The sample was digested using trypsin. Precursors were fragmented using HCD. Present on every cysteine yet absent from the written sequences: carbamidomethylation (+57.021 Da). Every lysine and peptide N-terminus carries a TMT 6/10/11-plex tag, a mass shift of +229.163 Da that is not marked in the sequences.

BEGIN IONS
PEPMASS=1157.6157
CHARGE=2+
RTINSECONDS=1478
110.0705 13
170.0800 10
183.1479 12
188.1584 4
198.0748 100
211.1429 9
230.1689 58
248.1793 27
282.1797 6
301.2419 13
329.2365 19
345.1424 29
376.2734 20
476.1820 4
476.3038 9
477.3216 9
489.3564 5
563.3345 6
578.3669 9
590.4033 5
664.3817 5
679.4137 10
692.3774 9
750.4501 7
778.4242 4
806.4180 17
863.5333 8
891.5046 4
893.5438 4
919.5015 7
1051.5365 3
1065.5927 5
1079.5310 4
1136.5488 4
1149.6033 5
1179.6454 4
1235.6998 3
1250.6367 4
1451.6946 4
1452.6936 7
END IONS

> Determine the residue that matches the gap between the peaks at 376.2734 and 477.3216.
Difference 101.0482, in line with threonine (T) (residue mass 101.0477).

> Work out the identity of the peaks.
y1 +K at 376.2734; y2 +T at 477.3216; y3 +T at 578.3669; y4 +T at 679.4137; y5 +A at 750.4501; y6 +L at 863.5333; y8 +SD at 1065.5927; y10 +GL at 1235.6998; b1 +V at 329.2365; b2 +F at 476.3038; b3 +S at 563.3345; b4 +E at 692.3774; b5 +N at 806.4180; b6 +L at 919.5015; b7 +C at 1079.5310; b8 +G at 1136.5488; b11 +LSD at 1451.6946; a1 at 301.2419; a4 at 664.3817; a5 at 778.4242; a6 at 891.5046; a7 at 1051.5365; intact tag at 230.1689; b11 iso1 at 1452.6936

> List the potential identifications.
VFSENLCGLSDLATTTK [99%]

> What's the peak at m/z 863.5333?
The peak at m/z 863.5333 comes from y6, that is, the last 6 residues (LATTTK), charge 1+.

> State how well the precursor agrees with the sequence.
Calculated m/z 1157.6219 implies an error of -5.3 ppm.

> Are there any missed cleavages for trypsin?
None present.

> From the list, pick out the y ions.
y1, y2, y3, y4, y5, y6, y8 and y10.